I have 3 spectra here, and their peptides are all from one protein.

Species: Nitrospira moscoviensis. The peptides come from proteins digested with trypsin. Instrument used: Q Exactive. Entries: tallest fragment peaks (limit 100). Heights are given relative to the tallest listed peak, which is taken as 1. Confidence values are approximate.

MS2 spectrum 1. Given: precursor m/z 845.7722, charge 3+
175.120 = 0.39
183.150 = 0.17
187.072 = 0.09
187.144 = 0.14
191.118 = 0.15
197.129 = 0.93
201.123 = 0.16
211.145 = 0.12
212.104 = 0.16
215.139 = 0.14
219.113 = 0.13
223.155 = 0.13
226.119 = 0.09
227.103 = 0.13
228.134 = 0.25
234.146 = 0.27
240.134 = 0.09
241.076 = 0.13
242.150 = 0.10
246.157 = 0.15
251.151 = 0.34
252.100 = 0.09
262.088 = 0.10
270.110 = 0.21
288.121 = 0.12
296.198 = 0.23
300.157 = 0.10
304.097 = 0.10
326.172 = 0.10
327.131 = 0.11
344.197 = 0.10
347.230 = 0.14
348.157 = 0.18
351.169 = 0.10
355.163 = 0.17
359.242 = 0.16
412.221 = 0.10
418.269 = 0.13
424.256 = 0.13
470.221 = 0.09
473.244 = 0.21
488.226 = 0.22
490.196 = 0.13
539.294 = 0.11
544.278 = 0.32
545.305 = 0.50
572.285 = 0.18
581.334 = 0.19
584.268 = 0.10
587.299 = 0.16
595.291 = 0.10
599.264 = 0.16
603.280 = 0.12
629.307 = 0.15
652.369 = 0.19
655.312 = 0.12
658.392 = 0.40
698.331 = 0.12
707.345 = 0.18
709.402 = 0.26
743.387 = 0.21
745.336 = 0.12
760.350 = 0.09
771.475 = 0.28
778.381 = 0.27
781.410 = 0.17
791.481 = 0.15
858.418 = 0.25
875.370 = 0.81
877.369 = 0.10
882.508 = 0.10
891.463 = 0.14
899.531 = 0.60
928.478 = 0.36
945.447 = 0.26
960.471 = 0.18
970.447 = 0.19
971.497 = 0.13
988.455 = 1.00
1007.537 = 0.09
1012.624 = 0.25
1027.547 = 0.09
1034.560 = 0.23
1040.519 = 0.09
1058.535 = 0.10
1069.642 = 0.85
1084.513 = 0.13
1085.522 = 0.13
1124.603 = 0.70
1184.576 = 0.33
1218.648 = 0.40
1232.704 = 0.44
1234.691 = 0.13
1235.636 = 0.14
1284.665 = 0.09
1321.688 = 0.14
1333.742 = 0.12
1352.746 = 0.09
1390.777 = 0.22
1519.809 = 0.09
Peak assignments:
b9 988.455
b8 875.370
y10 1124.603
y8 928.478
b2 251.151
b11 1184.576
internal PVFEA 544.278
y2 234.146
internal PVV 296.198
internal PVFE 473.244
b9-H2O 970.447
y5 581.334
y6 652.369
b5 572.285
a9 960.471
internal FEA 348.157
internal PVFEAY 707.345
y7 781.410
y4-NH3++ 201.123
b6 629.307
y3 347.230
y11-NH3 1235.636
y4 418.269
b10 1085.522
internal PVVQ 424.256
a2 223.155
y12-H2O 1333.742
internal DLP 326.172
internal GMD 304.097
internal PVF 344.197
y9 1027.547
b7 760.350
Candidate: HLTGYGMDLPVVQPVFEAYAISK
Probability: 99%

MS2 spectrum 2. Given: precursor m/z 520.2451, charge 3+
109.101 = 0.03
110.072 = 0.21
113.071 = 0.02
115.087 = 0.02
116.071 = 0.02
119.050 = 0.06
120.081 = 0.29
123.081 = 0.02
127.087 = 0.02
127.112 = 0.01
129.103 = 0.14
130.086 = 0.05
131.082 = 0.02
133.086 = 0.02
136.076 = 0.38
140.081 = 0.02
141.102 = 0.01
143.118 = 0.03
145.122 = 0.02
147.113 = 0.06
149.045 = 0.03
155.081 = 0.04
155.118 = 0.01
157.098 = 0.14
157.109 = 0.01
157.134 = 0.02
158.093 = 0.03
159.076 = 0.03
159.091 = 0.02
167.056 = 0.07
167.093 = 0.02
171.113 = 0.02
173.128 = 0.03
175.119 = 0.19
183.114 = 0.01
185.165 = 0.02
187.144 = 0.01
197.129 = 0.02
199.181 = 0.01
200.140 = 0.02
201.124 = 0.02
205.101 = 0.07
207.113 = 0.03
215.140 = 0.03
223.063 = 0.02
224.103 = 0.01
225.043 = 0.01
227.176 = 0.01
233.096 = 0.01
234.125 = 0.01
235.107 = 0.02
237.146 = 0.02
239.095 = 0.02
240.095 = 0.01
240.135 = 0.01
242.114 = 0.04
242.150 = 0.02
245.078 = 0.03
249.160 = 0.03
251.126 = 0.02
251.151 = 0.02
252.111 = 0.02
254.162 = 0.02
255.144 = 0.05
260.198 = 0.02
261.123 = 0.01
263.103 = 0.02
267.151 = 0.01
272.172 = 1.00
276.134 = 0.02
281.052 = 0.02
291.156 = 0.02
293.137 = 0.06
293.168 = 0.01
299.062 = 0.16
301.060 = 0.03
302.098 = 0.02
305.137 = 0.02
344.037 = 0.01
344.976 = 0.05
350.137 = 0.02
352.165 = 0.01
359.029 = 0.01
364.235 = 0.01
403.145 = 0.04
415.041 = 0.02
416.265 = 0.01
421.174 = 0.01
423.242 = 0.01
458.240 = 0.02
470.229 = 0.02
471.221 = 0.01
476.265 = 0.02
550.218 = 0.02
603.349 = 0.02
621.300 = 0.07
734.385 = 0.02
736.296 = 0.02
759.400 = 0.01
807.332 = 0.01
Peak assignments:
y2 272.172
Imm-Y 136.076
Imm-F 120.081
y1 175.119
y5 621.300
y2-NH3 255.144
b4 403.145
b2 159.076
internal YA-CO 207.113
internal ED 245.078
y1-NH3 158.093
y4 458.240
a2 131.082
internal YA 235.107
b5 550.218
internal GED 302.098
internal FGA 276.134
internal YAD 350.137
internal DF 263.103
y2-H2O 254.162
b7-H2O 736.296
y6 734.385
internal GAL 242.150
b8-H2O 807.332
internal FFG 352.165
y1-H2O 157.109
Candidate: TGEDFFGALYADPR
Probability: 99%

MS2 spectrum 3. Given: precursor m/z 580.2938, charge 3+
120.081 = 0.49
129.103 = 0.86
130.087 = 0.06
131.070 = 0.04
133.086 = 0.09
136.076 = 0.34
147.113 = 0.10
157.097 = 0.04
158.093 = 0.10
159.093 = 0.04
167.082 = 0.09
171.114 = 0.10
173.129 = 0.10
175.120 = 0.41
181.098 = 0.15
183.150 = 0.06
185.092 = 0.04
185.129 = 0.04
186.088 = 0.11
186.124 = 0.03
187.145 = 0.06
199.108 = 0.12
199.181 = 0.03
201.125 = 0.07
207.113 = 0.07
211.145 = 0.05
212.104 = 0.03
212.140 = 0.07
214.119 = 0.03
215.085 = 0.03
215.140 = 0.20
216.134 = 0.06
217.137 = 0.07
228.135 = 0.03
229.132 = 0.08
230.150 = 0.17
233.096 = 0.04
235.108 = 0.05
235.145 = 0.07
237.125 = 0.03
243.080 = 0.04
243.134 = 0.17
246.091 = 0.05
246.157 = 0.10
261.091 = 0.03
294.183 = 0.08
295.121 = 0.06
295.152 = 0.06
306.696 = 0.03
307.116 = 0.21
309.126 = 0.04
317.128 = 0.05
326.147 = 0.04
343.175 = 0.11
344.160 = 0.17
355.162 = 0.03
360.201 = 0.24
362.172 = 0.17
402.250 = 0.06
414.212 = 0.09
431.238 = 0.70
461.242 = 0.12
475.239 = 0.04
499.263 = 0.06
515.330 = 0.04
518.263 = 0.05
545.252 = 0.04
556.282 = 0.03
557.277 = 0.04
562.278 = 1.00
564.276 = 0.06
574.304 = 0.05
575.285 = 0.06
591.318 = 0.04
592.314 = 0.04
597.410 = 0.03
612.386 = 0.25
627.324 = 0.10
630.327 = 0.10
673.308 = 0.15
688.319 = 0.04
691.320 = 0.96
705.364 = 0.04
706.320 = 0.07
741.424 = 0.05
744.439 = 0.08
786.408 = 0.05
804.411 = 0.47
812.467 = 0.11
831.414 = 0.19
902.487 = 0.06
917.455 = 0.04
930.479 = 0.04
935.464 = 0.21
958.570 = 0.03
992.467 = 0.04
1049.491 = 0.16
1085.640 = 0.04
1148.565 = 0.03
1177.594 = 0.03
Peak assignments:
y5 562.278
y6 691.320
internal VG-CO 129.103
y4 431.238
y1 175.120
Imm-Y 136.076
y3 360.201
b9 935.464
internal LE-CO 215.140
internal PTY-H2O 344.160
b2 230.150
internal PTY 362.172
internal LE 243.134
y10 1049.491
y6-H2O 673.308
internal PT-H2O 181.098
internal PT 199.108
internal PTYV 461.242
y3-NH3 343.175
internal AN 186.088
y2 246.157
y1-NH3 158.093
internal PT-CO 171.114
y4-NH3 414.212
y2-NH3 229.132
b2-H2O 212.140
internal PTYVGG 575.285
internal MAN 317.128
internal PTYVG 518.263
internal GGM 246.091
b9-H2O 917.455
b5 591.318
y9 992.467
internal EM-CO 233.096
internal EM-H2O 243.080
internal VG 157.097
y5-NH3 545.252
internal VGG 214.119
y11 1148.565
internal EM 261.091
b11 1177.594
Candidate: TKPTYVGGMLEMANAR
Probability: 98%

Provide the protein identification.
Tetracenomycin polyketide synthesis 8-O-methyl transferase TcmO (tcmO, A0A0K2GC41).

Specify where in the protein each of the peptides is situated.
TKPTYVGGMLEMANAR (90-105), TGEDFFGALYADPR (128-141), HLTGYGMDLPVVQPVFEAYAISK (193-215).

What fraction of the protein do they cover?
Coverage: 53 of 337 residues, 16%.